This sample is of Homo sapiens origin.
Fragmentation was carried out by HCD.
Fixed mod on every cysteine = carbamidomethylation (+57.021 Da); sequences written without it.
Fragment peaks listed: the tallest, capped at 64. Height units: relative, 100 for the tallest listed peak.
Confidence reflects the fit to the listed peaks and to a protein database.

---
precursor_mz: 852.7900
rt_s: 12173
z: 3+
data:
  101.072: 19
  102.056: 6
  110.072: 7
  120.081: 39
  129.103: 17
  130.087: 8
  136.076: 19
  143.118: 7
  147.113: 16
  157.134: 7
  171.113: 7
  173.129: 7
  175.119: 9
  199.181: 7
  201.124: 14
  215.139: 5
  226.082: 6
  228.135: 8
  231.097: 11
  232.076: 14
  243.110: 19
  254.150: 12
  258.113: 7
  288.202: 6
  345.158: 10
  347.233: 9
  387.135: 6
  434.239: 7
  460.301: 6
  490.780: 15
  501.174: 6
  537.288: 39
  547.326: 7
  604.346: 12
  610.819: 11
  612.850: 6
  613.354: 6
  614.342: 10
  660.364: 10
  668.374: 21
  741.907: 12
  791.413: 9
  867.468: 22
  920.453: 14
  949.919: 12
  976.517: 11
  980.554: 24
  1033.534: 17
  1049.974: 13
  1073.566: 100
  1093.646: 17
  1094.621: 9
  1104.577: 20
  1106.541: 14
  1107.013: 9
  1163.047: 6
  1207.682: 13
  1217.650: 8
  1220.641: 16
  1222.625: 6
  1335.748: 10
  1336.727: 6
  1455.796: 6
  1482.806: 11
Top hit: LSQERPGVLLNQFPCENLLTVK with an M+1 precursor (90%)
Mods: only the fixed ones | Elemental formula: C113H187N31O34S | Theoretical neutral mass: 2554.3577 Da | Bond coverage: 10 of 21 | Protein: Tubulin--tyrosine ligase-like protein 12 (TTLL12, Q14166) | Protein positions: 347-368 | Residues the ladder does not order: L1-S2, Q3-V8, C15-L19, T20-V21
Identified fragments: y9 (1073.566), F immonium (120.081), y9++ (537.288), b9 (980.554), b8 (867.468), b12++ (668.374), internal-NQ (243.110), Q immonium (101.072), y1-H2O (129.103), b10 (1093.646), y1 (147.113), y10 (1220.641), b9++ (490.780), b2 (201.124), b11 (1207.682), b11++ (604.346), internal-PGV (254.150), b13++ (741.907), b13 (1482.806), y10++ (610.819), y8 (976.517), b12 (1335.748), y3 (347.233), internal-LN (228.135), y1-NH3 (130.087), b10++ (547.326), b8++ (434.239), a2 (173.129), internal-PCEN (501.174), E immonium (102.056), internal-PCE (387.135), internal-LT (215.139)